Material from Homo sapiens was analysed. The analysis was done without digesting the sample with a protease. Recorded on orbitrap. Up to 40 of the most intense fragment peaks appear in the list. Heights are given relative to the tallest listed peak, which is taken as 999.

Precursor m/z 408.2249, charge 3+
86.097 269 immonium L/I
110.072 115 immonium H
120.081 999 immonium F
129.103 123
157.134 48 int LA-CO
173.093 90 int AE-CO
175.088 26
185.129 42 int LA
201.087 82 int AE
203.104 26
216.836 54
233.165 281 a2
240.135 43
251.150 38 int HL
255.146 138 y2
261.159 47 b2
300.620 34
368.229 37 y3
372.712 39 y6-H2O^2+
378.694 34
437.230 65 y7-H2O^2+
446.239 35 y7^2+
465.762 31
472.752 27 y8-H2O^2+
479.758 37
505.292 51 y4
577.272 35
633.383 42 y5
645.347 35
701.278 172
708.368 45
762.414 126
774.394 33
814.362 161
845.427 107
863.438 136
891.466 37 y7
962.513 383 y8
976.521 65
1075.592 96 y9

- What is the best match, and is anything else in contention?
  FLAEEKHLHV
P(correct): 99%

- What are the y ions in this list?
  y2, y3, y4, y5, y7, y8 and y9.

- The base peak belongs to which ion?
  You are looking at immonium F at m/z 120.081, which corresponds to the immonium ion of phenylalanine.

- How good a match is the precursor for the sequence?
  The calculated m/z equals 408.2241; accordingly, the error equals +1.8 ppm.

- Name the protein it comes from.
  Retinol dehydrogenase 11 (RDH11, Q8TC12), residues 114 to 123.